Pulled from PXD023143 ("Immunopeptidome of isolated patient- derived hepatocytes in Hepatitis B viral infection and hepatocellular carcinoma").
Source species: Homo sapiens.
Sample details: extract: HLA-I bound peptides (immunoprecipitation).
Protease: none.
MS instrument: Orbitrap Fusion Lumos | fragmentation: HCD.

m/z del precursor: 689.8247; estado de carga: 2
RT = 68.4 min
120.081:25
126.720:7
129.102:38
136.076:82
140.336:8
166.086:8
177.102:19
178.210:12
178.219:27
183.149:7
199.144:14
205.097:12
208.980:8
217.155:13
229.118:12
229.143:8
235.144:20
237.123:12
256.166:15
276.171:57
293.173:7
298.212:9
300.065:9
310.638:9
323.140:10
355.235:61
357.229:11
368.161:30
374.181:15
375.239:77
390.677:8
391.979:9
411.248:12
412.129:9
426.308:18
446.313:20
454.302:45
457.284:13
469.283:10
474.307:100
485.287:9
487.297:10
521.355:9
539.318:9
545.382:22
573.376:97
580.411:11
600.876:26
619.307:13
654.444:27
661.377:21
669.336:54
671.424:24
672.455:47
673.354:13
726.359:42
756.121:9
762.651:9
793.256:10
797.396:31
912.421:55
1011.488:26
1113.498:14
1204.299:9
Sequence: GFYVDAGPPTHAF - 99%
Matched intensity: 28% | Cleavages seen: 9 of 12 | Observed mass: 1377.635 Da | Order not fixed by the main ion series: G1-F2, P8-T10
What each peak is:
120.081,imm F
136.076,imm Y
166.086,y1
177.102,a2
205.097,b2
237.123,y2
368.161,b3
374.181,y3
669.336,y6
726.359,y7
797.396,y8
912.421,y9
1011.488,y10